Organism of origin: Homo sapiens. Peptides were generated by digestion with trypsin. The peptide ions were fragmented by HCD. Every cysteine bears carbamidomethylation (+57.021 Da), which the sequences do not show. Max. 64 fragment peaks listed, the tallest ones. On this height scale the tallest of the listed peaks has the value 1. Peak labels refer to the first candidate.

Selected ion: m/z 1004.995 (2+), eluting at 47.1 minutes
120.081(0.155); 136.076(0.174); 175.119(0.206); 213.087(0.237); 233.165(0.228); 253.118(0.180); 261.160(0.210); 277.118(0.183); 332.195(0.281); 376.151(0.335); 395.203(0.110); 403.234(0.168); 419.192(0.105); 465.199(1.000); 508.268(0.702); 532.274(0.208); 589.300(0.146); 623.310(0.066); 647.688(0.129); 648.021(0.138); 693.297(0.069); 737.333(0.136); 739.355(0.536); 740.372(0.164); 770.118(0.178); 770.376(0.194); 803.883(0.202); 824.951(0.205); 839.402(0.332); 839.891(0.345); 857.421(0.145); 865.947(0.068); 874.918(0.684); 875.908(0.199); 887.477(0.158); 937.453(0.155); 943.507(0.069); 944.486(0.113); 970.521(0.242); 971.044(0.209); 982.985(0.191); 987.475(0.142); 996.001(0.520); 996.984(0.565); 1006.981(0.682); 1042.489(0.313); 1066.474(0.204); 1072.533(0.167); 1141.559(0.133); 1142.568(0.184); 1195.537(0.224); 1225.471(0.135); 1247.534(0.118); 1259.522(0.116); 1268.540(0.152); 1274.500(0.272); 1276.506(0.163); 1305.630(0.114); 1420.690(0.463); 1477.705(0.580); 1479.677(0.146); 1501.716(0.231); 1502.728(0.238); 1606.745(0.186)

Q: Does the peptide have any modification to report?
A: Yes; deamidation on Q5.

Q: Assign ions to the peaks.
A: 175.12 -> y1 +R, 508.27 -> y3 +FW, 737.33 -> y5 +ND, 937.45 -> y7 +TV, 1195.54 -> y9 +EE, 1420.69 -> y11 +PK, 1477.71 -> y12 +G, 739.36 -> y12++, 1606.75 -> y13 +Q[Deamidated], 803.88 -> y13++, 839.40 -> y14++ +A, 874.92 -> y15++ +A, 261.16 -> b2 +FI, 332.20 -> b3 +A, 403.23 -> b4 +A, 532.27 -> b5 +Q[Deamidated], 589.30 -> b6 +G, 1072.53 -> b10, 1501.72 -> b14, 1305.63 -> y10-H2O, 233.17 -> a2, 996.00 -> parent-H2O++, 120.08 -> immonium F, 1502.73 -> b14 13C

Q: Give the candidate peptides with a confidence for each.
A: FIAAQ[Deamidated]GPKEETVNDFWR [very high, 99%]

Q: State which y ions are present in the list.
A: y1, y3, y5, y7, y9, y11, y12, y13, y14 and y15.

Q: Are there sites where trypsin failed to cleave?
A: 1 missed: after K8.

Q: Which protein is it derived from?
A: Receptor-type tyrosine-protein phosphatase alpha (PTPRA, P18433), residues 310 to 326.

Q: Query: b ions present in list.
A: b2, b3, b4, b5, b6, b10 and b14.